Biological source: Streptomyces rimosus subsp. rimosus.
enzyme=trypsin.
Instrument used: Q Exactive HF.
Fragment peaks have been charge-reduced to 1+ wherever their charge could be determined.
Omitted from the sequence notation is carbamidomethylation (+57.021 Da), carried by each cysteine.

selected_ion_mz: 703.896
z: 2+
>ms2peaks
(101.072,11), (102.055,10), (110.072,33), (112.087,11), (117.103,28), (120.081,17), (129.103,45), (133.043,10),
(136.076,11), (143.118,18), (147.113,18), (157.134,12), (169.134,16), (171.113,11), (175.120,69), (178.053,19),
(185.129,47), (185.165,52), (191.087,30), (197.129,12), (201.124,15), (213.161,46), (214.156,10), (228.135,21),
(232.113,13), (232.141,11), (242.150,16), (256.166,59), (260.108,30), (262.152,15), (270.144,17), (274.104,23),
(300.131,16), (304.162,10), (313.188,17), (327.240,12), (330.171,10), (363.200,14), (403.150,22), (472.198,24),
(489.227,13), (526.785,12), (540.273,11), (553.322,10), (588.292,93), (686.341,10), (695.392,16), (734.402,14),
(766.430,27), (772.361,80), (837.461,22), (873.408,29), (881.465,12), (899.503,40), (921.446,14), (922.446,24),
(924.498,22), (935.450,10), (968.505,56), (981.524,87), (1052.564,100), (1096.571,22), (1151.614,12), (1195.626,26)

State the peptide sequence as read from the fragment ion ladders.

The precursor ion at m/z 703.896 carries charge 2+, so its neutral mass is 1405.777 Da.

y fragments, read from the C-terminus, starting with one water and one proton (19.018):
y1 175.120: +156.102 = R
y2 232.141: +57.021 = G
y 553.322: +321.181 = a gap (residues unknown)
y 695.392: +142.070 = maybe A + A
y 766.430: +71.038 = A
y 837.461: +71.031 = A
y 924.498: +87.037 = S
y 981.524: +57.026 = G
y 1052.564: +71.040 = A
y 1151.614: +99.050 = V
Mass difference, last y ion to MH+: 255.17 = a gap, perhaps R + V

Here is the b series, read from the N-terminus and starting from a proton (1.007):
b2 185.129: +184.122 = a gap, perhaps A + L/I
b3 256.166: +71.037 = A

Reading, N- to C-terminus: [184.122]AVAGSAA[142.070][321.181]GR (unresolved stretches are given as masses).

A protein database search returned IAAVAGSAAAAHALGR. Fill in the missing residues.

184.122 = IA (calculated 184.121)
142.070 = AA (calculated 142.074)
321.181 = HAL (calculated 321.180)
The peptide's calculated mass is 1405.779 Da.

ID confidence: 99%
What each peak is:
imm(H): 110.072
imm(R-NH3): 112.087
a2: 157.134
y1: 175.120
b2: 185.129
VAG internal: 228.135
y2: 232.141
AAV internal: 242.150
b3: 256.166
AAVA internal: 313.188
y12^2+: 526.785
y5: 553.322
y7: 695.392
y8: 766.430
y9: 837.461
y10: 924.498
y11: 981.524
y12: 1052.564
y13: 1151.614